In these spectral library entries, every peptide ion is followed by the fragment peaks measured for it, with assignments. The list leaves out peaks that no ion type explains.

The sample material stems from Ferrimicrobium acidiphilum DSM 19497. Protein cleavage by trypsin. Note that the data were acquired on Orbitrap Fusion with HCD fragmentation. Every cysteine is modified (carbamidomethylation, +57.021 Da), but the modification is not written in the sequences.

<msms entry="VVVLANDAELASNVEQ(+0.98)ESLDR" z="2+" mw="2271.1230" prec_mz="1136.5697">
<mz_values>171.149 199.144 284.195 290.147 298.214 312.226 383.264 411.298 490.262 619.304 711.406 748.349 877.391 894.452 911.490 976.460 1090.502 1177.537 1248.575 1361.657 1472.678 1490.704 1561.734 1676.766 1790.801 1861.840 1974.940</mz_values>
<intensity_values>7 21 6 6 37 9 12 9 18 10 10 16 22 9 17 14 27 91 100 72 9 43 44 34 52 46 10</intensity_values>
<ann>"a2" "b2" "int VLA" "y2" "b3" "int VVL" "int VVLA" "b4" "y4" "y5" "b7" "y6" "y7" "b9-NH3" "b9" "y8" "y9" "y10" "y11" "y12" "y13-H2O" "y13" "y14" "y15" "y16" "y17" "y18"</ann>
</msms>
Conf.: 99%

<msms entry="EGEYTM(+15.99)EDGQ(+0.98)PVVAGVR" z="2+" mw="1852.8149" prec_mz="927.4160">
<mz_values>331.208 402.248 501.316 697.439 883.503 998.529 1127.574 1311.661</mz_values>
<intensity_values>23 33 27 100 38 69 67 27</intensity_values>
<ann>"y3" "y4" "y5" "y7" "y9" "y10" "y11" "y13-CH4SO"</ann>
</msms>
Conf.: 98%